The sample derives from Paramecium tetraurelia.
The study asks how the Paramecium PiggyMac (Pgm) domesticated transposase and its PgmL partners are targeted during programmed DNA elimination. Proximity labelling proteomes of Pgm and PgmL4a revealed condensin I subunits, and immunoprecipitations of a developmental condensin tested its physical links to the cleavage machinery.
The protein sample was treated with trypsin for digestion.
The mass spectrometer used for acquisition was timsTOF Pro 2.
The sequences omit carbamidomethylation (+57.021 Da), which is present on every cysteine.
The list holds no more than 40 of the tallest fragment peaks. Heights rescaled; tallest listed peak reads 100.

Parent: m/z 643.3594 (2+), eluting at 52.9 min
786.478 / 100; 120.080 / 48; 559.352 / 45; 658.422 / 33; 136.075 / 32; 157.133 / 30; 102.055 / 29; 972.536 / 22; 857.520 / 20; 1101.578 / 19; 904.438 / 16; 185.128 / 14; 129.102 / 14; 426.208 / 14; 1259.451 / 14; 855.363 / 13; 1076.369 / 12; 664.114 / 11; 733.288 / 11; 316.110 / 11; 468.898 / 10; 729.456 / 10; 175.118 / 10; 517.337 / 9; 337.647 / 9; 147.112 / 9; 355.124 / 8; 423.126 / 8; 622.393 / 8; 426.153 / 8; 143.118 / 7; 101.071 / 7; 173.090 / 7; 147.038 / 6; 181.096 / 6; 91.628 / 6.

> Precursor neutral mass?
1284.704 Da. Working: subtract the proton mass 1.00728 from the m/z, then multiply by 2.

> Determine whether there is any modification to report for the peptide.
No modifications to list.

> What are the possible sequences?
LAEDAGAVGTILR
Match probability: 0.99

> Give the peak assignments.
102.06 (Imm-E), 157.13 (a2), 175.12 (y1), 185.13 (b2), 316.11 (int(AED)), 559.35 (y5), 658.42 (y6), 729.46 (y7), 786.48 (y8), 857.52 (y9), 972.54 (y10), 1101.58 (y11)

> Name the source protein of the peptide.
Carboxypeptidase Q (GSPATT00027487001, A0EIL7), residues 176 to 188.